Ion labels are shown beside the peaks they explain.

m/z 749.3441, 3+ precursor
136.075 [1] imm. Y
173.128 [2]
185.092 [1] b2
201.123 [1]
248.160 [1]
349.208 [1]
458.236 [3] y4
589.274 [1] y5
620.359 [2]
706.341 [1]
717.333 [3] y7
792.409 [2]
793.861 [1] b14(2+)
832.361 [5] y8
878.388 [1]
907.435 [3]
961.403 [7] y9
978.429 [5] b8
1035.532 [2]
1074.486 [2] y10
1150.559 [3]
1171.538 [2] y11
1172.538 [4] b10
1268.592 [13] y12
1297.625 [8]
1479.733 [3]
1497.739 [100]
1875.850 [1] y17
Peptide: SPWSNKYDPPLEDGAMPS(+27.99)AR [good]
Mods: formylation on S18
Theoretical neutral mass: 2245.0110 Da
Mass error: -0.2 ppm
Matched intensity: 28%
Cleavages seen: 11 of 19
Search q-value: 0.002
Species: Mus musculus

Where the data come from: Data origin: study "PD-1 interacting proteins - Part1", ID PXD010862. Biological source: Mus musculus. Experimental condition: material: CD4+ effector T cells; extract: Strep-Tactin affinity purification of PD-1 complexes. The proteins had been digested by trypsin. The instrument used was Orbitrap Fusion Lumos. Peaks come from MaxQuant's processed lists, in which most multiply charged fragments are given as 1+.